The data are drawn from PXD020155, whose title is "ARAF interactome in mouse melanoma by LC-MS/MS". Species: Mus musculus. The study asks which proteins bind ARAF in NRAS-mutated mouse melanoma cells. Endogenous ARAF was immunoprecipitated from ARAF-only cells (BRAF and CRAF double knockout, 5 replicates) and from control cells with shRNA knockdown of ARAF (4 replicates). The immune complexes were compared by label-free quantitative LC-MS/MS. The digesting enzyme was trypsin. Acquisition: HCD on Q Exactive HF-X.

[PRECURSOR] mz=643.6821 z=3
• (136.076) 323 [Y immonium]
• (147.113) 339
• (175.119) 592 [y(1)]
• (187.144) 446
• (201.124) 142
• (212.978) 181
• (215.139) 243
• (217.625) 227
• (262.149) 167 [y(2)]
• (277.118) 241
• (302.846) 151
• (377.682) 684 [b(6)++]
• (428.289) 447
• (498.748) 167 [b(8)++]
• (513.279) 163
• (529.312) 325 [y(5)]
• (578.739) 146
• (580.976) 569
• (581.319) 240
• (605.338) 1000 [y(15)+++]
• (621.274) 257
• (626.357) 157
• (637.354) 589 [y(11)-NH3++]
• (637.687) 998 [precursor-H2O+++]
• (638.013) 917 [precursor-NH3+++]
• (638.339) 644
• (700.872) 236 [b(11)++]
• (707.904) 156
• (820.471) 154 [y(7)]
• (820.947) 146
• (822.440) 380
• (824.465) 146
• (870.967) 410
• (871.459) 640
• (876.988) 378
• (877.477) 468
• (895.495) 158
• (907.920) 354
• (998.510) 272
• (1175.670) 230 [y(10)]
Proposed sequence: DNRRPDLEIYKPGLSR
Confidence in the match: fairly high
Lower-ranked matches: n/a
PTMs: none
Theoretical neutral mass: 1928.0228 Da
Matched intensity: 44%
Species: Mus musculus
Measured neutral mass: 1928.024 Da
Order not shown by the fragments: N2-D6, L7-E8, Y10-K11, P12-L14